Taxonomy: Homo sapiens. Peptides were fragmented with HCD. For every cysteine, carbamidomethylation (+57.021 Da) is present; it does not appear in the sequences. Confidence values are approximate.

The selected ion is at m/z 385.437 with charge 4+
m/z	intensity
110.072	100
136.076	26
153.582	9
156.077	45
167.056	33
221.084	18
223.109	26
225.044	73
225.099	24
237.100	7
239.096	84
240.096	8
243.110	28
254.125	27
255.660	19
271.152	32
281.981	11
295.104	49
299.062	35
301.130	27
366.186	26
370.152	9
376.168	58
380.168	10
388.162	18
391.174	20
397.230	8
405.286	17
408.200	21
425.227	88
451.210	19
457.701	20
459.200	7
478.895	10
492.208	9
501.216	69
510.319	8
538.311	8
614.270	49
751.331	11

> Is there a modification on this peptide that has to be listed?
None to report.

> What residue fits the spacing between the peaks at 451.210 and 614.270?
The distance between the peaks is 163.060, which fits the residue mass of tyrosine (Y), 163.063.

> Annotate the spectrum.
y(1)	156.08
y(2)	243.11
y(3)	380.17
y(4)	451.21
y(5)	614.27
y(6)	751.33
y(6)++	376.17
y(7)++	457.70
y(8)++	501.22
b(2)	271.15
b(4)	425.23
b(5)	538.31
y(2)-H2O	225.10
y(8)-H2O++	492.21
b(2)-NH3	254.13
b(4)-NH3	408.20
a(4)	397.23
a(5)	510.32
int(YH)	301.13
int(SYH-H2O)	370.15
int(SYH)	388.16
int(YAHS)	459.20
immonium H	110.07
immonium Y	136.08

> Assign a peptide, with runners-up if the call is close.
NRPGLSYHYAHSH
Match confidence: 0.99
Competing matches: none

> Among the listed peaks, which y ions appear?
y1, y2, y3, y4, y5, y6, y7 and y8.

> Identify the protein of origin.
Zinc finger protein ubi-d4 (DPF2, Q92785), residues 220 to 232.